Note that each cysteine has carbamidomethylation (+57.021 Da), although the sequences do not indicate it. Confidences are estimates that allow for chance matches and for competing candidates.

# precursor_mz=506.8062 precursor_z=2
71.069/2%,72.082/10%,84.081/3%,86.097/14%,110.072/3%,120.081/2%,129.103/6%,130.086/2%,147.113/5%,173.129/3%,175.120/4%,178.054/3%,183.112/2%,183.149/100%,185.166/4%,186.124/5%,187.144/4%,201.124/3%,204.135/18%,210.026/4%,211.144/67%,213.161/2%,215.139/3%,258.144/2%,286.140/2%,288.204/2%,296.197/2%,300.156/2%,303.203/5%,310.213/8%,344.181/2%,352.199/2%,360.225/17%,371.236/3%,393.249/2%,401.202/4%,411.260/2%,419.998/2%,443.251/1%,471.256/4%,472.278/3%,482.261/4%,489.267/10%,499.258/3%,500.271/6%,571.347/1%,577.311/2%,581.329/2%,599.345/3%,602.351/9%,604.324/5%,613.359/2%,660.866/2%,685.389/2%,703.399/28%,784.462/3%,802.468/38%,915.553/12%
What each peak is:
y1 +K 147.11
y2 +G 204.14
y3 +V 303.20
y4 +G 360.23
y5 +E 489.27
y6 +L 602.35
y7 +T 703.40
y7^2 352.20
y8 +V 802.47
y9 +L 915.55
b2 +PL 211.14
b3 +V 310.21
b4 +T 411.26
y1-H2O 129.10
y1-NH3 130.09
y2-H2O 186.12
y5-H2O 471.26
y7-H2O 685.39
y8-H2O 784.46
b4-H2O 393.25
a2 183.15
internal VT-CO 173.13
internal VT-H2O 183.11
internal LV-CO 185.17
internal TL-CO 187.14
internal VT 201.12
internal LV 213.16
internal TL 215.14
internal EGV 286.14
internal LEG 300.16
internal TLE 344.18
internal TLEG 401.20
internal VTLE 443.25
immonium V 72.08
immonium K-NH3 84.08
immonium L/I 86.10
Rank 1: PLVTLEGVGK - very strong
PTMs: none | Formula: C46H81N11O14 | Precursor mass error: +1.4 ppm | Cleavages seen: 9 of 9 | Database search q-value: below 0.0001 | Organism: Frankia alni | Order not shown by the fragments: none

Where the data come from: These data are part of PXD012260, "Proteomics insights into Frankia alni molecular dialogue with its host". Taxonomy: Frankia alni ACN14a. Recorded for this sample: strain: ACN14a. The peptides come from proteins digested with trypsin. Recorded on Q Exactive.